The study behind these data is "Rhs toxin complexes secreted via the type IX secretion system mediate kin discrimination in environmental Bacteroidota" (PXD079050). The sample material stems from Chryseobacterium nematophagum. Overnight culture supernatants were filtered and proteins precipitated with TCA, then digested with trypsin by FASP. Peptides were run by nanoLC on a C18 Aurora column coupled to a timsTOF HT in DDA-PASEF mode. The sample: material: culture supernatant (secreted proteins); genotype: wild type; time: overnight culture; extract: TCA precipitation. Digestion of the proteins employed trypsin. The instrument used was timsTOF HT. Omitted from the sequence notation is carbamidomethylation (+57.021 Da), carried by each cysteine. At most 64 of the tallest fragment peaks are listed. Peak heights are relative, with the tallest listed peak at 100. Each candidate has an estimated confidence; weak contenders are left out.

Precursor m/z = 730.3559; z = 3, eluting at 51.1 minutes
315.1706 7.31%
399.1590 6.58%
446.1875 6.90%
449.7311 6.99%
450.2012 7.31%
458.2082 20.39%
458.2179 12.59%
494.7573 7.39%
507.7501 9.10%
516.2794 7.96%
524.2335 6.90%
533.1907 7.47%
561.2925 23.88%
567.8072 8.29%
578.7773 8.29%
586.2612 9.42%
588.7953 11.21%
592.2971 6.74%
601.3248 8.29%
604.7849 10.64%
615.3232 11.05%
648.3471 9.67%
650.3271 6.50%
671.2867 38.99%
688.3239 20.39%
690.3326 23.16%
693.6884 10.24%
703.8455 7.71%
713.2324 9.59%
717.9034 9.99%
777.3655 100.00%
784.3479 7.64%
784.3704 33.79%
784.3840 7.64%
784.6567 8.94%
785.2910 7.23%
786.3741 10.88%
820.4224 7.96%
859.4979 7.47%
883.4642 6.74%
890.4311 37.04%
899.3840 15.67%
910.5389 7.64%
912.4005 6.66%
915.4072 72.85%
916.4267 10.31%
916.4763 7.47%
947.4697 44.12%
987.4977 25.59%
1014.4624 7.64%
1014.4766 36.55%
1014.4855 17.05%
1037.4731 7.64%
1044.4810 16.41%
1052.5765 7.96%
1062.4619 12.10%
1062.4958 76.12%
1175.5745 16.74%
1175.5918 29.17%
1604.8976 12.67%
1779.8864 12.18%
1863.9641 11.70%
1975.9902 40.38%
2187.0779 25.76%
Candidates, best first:
* GHSQNFLMVLDGISEEDAVK: 0.99
Modified residues: none
Chemical formula: C94H149N25O33S
Monoisotopic mass: 2188.0470 Da
Precursor error: -0.5 ppm
Intensity explained: 49%
Bond coverage: 11 of 19
Neutral mass: 2188.046 Da
Residues whose order the peaks leave open: G1-Q4, N5-F6, E16-K20
Marked peaks: 458.2082 b_8++; 507.7501 b_9++; 561.2925 y_5; 671.2867 b_6; 690.3326 y_6; 777.3655 y_7; 784.3704 b_7; 890.4311 y_8; 915.4072 b_8; 947.4697 y_9; 1014.4855 b_9; 1044.4810 y_10-H2O; 1062.4958 y_10; 1175.5745 y_11; 1779.8864 y_16